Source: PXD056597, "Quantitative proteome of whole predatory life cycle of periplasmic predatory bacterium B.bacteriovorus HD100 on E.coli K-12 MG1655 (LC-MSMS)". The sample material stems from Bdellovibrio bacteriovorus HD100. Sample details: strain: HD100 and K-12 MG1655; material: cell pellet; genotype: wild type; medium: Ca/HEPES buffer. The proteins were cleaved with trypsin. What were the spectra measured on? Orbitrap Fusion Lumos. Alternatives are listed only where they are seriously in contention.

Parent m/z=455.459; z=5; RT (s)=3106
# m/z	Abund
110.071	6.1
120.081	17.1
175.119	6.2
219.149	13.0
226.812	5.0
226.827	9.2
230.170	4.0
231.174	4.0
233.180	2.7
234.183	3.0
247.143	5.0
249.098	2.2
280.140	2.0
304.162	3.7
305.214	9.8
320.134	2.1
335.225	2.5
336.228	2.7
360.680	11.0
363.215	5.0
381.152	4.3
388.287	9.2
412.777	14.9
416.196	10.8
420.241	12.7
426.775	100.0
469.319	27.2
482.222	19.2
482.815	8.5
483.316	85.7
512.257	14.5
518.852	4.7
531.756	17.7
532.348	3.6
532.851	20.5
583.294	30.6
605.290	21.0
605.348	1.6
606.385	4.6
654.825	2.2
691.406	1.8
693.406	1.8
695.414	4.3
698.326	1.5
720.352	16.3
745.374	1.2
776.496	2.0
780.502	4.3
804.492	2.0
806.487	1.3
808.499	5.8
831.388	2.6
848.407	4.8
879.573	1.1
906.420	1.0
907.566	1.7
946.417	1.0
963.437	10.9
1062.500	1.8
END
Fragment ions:
175.119 → y1 +R
304.162 → y2 +E
512.257 → y4 +AH
583.294 → y5 +A
720.352 → y6 +H
360.680 → y6^2
848.407 → y7 +Q
963.437 → y8 +D
482.222 → y8^2
1062.500 → y9 +V
531.756 → y9^2
605.290 → y10^2 +F
654.825 → y11^2 +V
420.241 → b1 +[TMTpro]-D
426.775 → b2^2 +K[TMTpro]
483.316 → b3^2 +L
532.851 → b4^2 +V
606.385 → b5^2 +F
831.388 → y7-NH3
416.196 → y7-NH3^2
946.417 → y8-NH3
219.149 → int(VF-CO)
247.143 → int(VF)
280.140 → int(HAA)
381.152 → int(DQH)
110.071 → imm. H
120.081 → imm. F
305.214 → intact tag
Best hit: [TMTpro]-DK[TMTpro]LVFVDQHAAHER 0.75 / [TMTpro]-DK[TMTpro]IVFVDQHAAHER 0.25
I/L variants: identical fragment masses.